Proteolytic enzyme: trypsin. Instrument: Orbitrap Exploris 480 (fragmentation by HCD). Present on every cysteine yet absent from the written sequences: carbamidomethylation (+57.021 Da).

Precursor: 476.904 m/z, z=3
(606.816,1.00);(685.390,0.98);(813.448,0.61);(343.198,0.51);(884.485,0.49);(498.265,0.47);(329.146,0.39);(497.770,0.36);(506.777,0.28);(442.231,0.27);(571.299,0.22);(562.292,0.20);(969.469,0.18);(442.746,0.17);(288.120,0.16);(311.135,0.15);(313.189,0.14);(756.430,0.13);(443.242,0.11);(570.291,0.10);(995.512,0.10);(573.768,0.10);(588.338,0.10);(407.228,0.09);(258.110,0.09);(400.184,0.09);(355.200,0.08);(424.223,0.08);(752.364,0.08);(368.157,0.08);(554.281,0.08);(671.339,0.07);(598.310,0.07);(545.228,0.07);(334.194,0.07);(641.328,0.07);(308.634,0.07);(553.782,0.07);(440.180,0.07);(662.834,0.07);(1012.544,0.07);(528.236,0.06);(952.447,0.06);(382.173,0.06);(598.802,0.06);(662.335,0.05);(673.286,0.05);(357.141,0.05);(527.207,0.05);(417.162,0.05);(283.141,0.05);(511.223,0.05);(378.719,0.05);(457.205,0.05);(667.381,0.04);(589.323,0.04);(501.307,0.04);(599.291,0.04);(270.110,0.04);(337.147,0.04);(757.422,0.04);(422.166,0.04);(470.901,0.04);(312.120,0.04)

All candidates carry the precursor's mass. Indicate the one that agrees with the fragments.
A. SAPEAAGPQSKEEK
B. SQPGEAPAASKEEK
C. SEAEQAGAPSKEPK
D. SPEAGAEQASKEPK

Candidate C.

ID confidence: 99%
Peaks accounted for: y12^2+ = 606.816; y6 = 685.390; y8 = 813.448; y6^2+ = 343.198; y9 = 884.485; y10-17^2+ = 498.265; internal AEQ = 329.146; y10-18^2+ = 497.770; y10^2+ = 506.777; internal PSKE = 442.231; y11^2+ = 571.299; y11-18^2+ = 562.292; y9^2+ = 442.746; b3 = 288.120; internal AEQ-18 = 311.135; internal PSK = 313.189; y7 = 756.430; y10-17 = 995.512; y5 = 588.338; y8^2+ = 407.228; internal EQ = 258.110; internal AEQA = 400.184; y3-18 = 355.200; y13^2+ = 671.339; y6-18^2+ = 334.194; y13-18^2+ isotope = 662.834; y10 = 1012.544; y13-18^2+ = 662.335; b7 = 673.286; b5-18 = 527.207; b4 = 417.162; y7^2+ = 378.719; y6-18 = 667.381; y4 = 501.307; b3-18 = 270.110; precursor-18^3+ = 470.901